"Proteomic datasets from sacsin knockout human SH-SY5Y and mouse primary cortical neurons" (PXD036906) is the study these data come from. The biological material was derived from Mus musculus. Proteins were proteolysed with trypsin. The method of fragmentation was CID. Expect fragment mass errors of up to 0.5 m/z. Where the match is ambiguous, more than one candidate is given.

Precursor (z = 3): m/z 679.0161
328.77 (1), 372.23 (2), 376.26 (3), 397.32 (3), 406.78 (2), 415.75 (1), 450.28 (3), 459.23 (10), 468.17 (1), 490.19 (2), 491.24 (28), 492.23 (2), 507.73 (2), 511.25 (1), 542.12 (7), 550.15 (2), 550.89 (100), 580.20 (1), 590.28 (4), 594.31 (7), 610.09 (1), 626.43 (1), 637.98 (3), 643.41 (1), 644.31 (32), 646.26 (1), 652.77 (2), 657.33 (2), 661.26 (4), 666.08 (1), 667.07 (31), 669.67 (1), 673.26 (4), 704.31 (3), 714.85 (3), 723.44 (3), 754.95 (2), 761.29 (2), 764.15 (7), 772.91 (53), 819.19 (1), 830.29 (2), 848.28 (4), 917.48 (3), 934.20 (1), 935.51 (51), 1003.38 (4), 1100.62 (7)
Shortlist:
* (+229.16)-NQTTSSSPPSDNVDK(+229.16) 0.99
Elemental formula: C78[13C]8H141N21[15N]2O33
Monoisotopic mass: 2034.0271 Da
Intensity explained: 69%
Bond coverage: 8 of 14
Protein's organism: Mus musculus
Precursor neutral mass: 2034.026 Da
Order not shown by the fragments: N1-S5, P9-D11
Peaks accounted for:
328.77 1 n/a
372.23 2 n/a
376.26 3 y1
397.32 3 n/a
406.78 2 n/a
415.75 1 n/a
450.28 3 n/a
459.23 10 b7-H2O^2
468.17 1 n/a
490.19 2 n/a
491.24 28 y2
492.23 2 y2 13C
507.73 2 b8-H2O^2
511.25 1 n/a
542.12 7 n/a
550.15 2 n/a
550.89 100 y8^2
580.20 1 n/a
590.28 4 y3
594.31 7 y9^2
610.09 1 n/a
626.43 1 n/a
637.98 3 y10^2
643.41 1 n/a
644.31 32 n/a
646.26 1 n/a
652.77 2 n/a
657.33 2 n/a
661.26 4 n/a
666.08 1 n/a
667.07 31 n/a
669.67 1 n/a
673.26 4 n/a
704.31 3 y4
714.85 3 n/a
723.44 3 n/a
754.95 2 n/a
761.29 2 n/a
764.15 7 n/a
772.91 53 b13^2
819.19 1 n/a
830.29 2 n/a
848.28 4 b6
917.48 3 b7-H2O
934.20 1 n/a
935.51 51 b7
1003.38 4 y7
1100.62 7 y8